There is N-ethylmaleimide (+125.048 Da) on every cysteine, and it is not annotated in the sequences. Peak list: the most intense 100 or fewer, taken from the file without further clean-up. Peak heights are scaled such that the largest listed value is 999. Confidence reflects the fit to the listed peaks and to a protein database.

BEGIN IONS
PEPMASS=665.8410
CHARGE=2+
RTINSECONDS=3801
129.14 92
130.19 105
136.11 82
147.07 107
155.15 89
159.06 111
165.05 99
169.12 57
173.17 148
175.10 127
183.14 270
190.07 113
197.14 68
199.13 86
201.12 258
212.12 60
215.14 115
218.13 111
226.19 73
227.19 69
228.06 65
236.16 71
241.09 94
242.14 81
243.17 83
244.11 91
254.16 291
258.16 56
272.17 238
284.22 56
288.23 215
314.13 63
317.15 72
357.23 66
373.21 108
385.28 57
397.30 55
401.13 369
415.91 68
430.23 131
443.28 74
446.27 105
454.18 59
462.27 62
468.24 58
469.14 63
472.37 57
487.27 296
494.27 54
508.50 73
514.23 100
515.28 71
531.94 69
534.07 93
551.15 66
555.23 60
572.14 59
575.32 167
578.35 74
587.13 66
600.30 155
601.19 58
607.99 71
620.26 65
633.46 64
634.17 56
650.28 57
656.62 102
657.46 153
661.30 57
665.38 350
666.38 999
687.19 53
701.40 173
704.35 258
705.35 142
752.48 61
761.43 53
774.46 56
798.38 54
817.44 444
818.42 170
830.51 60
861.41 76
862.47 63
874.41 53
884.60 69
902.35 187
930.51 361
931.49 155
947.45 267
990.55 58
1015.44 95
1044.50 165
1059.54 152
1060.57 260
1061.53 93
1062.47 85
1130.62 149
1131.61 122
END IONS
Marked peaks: y1+ +K (147.07) | y2+ +A (218.13) | y3+ +V (317.15) | y4+ +E (446.27) | y5+ +E (575.32) | y6+ +E (704.35) | y7+ +I (817.44) | y8+ +L (930.51) | y9+ +E (1059.54) | y10+ +A (1130.62) | b2+ +(ac)-AS (201.12) | b3+ +A (272.17) | b4+ +E (401.13) | b5+ +L (514.23) | y1-H2O+ (129.14) | b2-H2O+ (183.14) | b3-H2O+ (254.16) | a2+ (173.17) | a3+ (244.11) | a4+ (373.21) | y6+ iso1 (705.35) | y7+ iso1 (818.42) | y8+ iso1 (931.49) | y10+ iso1 (1131.61)
Candidates, best first:
* (ac)-ASAELIEEEVAK (prob. 85%)
Mods: acetylation on the N-terminus; Elemental formula: C57H95N13O23; Backbone bonds with an ion: 10 of 11; From protein: Histidine--tRNA ligase, cytoplasmic (HARS1, P12081); Location: 26-37; Protein's organism: Homo sapiens; Precursor neutral mass: 1329.667 Da; Residues whose order the peaks leave open: A1-S2

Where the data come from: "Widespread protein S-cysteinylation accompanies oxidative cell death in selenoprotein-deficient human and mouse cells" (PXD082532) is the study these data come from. Species in the dataset: Homo sapiens and Mus musculus. Protease for the digest: trypsin. Instrument: Orbitrap Fusion Lumos; fragmentation: HCD. Expect fragment mass errors of up to 0.5 m/z.